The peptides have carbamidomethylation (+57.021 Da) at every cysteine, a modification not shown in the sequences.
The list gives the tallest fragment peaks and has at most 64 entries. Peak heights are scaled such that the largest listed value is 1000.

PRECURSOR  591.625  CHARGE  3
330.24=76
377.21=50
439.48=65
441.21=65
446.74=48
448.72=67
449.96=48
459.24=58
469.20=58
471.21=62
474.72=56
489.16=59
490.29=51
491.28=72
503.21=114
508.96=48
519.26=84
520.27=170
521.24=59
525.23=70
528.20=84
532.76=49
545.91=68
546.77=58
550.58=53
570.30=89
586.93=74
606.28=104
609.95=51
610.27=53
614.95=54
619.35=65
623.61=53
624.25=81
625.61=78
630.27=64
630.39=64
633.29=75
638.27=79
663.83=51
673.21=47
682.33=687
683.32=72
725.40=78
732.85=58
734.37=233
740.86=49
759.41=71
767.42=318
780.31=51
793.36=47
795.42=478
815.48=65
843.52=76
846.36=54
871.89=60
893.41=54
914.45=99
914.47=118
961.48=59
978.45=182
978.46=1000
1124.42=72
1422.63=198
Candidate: RFGSAYIPM[+15.9949]DETLTR (confidence 0.99)
Modified residues: oxidation on M9 | Chemical formula: C77H121N21O25S | Theoretical neutral mass: 1771.8563 Da | Backbone bonds with an ion: 7 of 14 | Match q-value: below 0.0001 | From protein: Imidazoleglycerol-phosphate dehydratase (hisB, B8GW12) | Protein's organism: Caulobacter vibrioides | Neutral mass: 1771.853 Da
Matched peaks: 490.29 y4, 619.35 y5, 734.37 y6, 441.21 y7^2, 978.45 y8, 519.26 b5, 682.33 b6, 795.42 b7, 446.74 b8^2, 633.29 b11-H2O^2, 491.28 a5, 767.42 a7, 521.24 int(YIPM[+15.9949])

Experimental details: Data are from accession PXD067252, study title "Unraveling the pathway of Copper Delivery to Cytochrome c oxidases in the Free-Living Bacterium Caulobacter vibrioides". Sample organism: Caulobacter vibrioides NA1000. Recorded for this sample: strain: NA1000; material: whole cells. Digested with trypsin. What were the spectra measured on? timsTOF Pro.